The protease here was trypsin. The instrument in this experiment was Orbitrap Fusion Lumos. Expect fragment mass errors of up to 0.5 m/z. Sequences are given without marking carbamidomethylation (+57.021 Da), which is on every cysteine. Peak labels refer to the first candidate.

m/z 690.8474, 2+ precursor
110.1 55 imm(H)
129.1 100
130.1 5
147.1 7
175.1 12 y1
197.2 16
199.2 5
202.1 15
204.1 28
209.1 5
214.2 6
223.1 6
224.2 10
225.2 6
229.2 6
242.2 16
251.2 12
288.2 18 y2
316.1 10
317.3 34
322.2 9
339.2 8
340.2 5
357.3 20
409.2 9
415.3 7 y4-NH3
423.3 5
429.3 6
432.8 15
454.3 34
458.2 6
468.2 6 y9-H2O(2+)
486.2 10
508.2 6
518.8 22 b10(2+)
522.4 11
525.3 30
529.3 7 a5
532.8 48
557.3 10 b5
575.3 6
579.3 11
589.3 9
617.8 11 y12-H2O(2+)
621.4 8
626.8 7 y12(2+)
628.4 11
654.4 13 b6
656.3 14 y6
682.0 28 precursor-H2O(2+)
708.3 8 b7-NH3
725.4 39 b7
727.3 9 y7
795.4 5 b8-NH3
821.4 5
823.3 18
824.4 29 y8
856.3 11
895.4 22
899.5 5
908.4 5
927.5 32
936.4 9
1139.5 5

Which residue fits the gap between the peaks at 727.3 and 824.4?
The match is proline (P): gap 97.1, residue mass 97.1.

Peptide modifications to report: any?
No, none to report.

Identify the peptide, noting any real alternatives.
QEGLEPASHSGIR, almost certain, 98%

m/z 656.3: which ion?
m/z 656.3, ion y6, the last 6 residues (SHSGIR), charge 1+.

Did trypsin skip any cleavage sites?
Zero missed sites.